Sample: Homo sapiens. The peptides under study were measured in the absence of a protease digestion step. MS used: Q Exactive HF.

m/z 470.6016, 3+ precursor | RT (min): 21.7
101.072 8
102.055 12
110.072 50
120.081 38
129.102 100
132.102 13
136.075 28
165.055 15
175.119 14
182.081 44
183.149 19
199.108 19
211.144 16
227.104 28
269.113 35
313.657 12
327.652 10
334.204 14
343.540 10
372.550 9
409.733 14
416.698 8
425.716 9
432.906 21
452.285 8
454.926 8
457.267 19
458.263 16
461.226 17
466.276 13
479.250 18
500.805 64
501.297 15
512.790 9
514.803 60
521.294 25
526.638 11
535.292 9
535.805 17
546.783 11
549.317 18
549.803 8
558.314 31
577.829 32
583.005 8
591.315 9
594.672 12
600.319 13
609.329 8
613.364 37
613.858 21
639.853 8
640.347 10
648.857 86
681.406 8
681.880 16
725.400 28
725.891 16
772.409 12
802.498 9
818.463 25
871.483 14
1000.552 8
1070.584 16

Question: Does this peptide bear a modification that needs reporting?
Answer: No, none to report.

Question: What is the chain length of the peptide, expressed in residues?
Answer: It contains 12 residues.

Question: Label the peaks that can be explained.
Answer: 182.081 [y1 +Y], 269.113 [y2 +S], 479.250 [y4 +PL], 772.409 [y6 +RH], 871.483 [y7 +V], 535.805 [y9 2+ +AK], 648.857 [y11 2+ +PE], 432.906 [y11 3+], 211.144 [b2 +IP], 466.276 [b8 2+], 514.803 [b9 2+ +P], 639.853 [y11-H2O 2+], 640.347 [y11-NH3 2+], 457.267 [b8-H2O 2+], 183.149 [a2], 681.406 [internal-PEAKVR], 102.055 [immonium E], 110.072 [immonium H], 136.075 [immonium Y]

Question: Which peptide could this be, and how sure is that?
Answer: IPEAKVRHPLSY (almost certain, 99%)